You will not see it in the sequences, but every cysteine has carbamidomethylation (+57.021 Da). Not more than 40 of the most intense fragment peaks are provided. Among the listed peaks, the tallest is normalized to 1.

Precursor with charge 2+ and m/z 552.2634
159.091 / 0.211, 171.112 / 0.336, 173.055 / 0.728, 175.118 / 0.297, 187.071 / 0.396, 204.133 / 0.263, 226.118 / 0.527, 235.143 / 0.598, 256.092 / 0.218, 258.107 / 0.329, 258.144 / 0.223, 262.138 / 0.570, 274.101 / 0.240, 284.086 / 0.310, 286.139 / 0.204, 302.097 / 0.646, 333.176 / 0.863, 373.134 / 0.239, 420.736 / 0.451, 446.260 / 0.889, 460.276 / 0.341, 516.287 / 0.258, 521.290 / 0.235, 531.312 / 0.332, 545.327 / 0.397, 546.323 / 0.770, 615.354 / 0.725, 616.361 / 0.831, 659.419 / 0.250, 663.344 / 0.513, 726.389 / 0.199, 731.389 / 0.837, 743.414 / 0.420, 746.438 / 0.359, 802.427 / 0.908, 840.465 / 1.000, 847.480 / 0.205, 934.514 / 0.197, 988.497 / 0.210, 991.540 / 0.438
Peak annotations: y(2) +DK at 262.138 | y(3) +A at 333.176 | y(4) +L at 446.260 | y(5) +V at 545.327 | y(6) +A at 616.361 | y(7) +D at 731.389 | y(8) +A at 802.427 | y(10) +GE at 988.497 | b(2) +N[+0.9840]G at 173.055 | b(3) +E at 302.097 | b(4) +A at 373.134 | b(3)-H2O at 284.086 | a(3) at 274.101 | int(AV) at 171.112 | int(GE) at 187.071 | int(GEA) at 258.107 | int(DAV) at 286.139
Assignment: N[+0.9840]GEADAVLADK [almost certain, 99%]
Modified residues: deamidation on N1 | Elemental formula: C45H74N12O20 | Bonds covered: 9 of 10 | Order not fixed by the main ion series: D10-K11

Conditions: enzyme=trypsin. Data were collected on Q Exactive.